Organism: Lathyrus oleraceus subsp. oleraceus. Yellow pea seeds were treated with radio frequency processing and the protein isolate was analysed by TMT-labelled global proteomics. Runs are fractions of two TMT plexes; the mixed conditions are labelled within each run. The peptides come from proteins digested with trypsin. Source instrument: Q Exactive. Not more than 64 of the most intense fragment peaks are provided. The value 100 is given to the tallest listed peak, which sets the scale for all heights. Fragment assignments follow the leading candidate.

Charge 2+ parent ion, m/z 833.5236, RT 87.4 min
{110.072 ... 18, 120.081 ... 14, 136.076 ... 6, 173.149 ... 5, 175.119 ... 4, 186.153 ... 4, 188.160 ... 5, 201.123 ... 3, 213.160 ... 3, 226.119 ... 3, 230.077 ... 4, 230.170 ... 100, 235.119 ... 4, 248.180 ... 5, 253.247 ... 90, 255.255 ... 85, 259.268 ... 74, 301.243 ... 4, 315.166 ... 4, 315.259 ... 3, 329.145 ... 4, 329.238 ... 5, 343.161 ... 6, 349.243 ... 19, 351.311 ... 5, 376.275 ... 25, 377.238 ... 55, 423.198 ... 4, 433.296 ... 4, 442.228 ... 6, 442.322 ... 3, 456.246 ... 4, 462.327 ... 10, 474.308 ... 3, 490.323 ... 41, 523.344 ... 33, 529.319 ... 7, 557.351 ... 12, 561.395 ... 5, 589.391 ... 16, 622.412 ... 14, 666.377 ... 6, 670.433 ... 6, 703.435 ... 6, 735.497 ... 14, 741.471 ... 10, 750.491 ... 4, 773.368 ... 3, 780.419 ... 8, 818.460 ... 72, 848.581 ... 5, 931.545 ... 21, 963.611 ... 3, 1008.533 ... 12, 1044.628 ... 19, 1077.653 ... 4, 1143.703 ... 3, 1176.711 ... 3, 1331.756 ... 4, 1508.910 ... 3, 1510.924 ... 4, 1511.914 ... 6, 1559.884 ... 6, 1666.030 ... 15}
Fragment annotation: {"376.275": "y1 +K[+229.1629]", "523.344": "y2 +F", "622.412": "y3 +V", "735.497": "y4 +L", "848.581": "y5 +I", "963.611": "y6 +D", "1077.653": "y7 +N", "1176.711": "y8 +V", "377.238": "b1 +[+229.1629]-F", "490.323": "b2 +L", "589.391": "b3 +V", "703.435": "b4 +N", "818.460": "b5 +D", "931.545": "b6 +I", "1044.628": "b7 +L", "1143.703": "b8 +V", "349.243": "a1", "462.327": "a2", "561.395": "a3", "1666.030": "precursor", "213.160": "internal LV", "230.077": "internal ND", "329.145": "internal VND", "343.161": "internal NDI", "442.228": "internal LVND", "456.246": "internal NDIL", "120.081": "Imm-F", "230.170": "intact tag"}
Peptide matches:
1. [+229.1629]-FLVNDILVFK[+229.1629] | confident
Formula: C76[13C]8H134N14[15N]2O18
Calculated monoisotopic mass: 1665.0271 Da
Precursor error: +3.3 ppm
Bonds covered: 9 of 9
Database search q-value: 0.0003
Observed mass: 1665.033 Da